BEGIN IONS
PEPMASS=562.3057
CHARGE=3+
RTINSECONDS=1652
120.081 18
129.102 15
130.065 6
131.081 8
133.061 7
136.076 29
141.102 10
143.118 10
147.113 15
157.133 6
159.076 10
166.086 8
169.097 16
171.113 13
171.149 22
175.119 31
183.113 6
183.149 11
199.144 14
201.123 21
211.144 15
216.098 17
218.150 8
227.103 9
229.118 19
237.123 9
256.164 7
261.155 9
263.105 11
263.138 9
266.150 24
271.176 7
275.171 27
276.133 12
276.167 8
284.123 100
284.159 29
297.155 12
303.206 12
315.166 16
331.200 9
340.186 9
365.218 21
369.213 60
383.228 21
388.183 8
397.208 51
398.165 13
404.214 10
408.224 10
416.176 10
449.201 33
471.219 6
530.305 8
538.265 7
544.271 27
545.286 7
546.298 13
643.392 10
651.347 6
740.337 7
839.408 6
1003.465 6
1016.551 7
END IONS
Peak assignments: 171.149 (a2), 175.119 (y1), 199.144 (b2), 271.176 (y2-NH3), 530.305 (y4), 643.392 (y5), 651.347 (b7-H2O), 1016.551 (y9)
Suggested sequence: VVAADNVGSTQLQNIR, fairly confident
Modified residues: none; Chemical formula: C70H121N23O25; Precursor mass error: +2.9 ppm; Share of listed intensity explained: 11%; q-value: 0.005; Peptide ends: one end was not made by the enzyme

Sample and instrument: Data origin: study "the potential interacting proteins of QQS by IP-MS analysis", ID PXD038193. The sample comes from Arabidopsis thaliana. The study looks for proteins that interact with QQS in Arabidopsis anthers at flower stages 12-15. Anthers from plants overexpressing tagged QQS (35S:QQS-Flag or 35S:QQS-GFP) and from wild type were immunoprecipitated with anti-FLAG or anti-GFP and analysed by MS. Wild type serves as the background control for each tag. The sample: material: anthers; time: flower stage 12-15; genotype: QQS overexpression (35S:QQS-GFP); extract: anti-GFP immunoprecipitation. Digest: trypsin. Acquired on LTQ with HCD.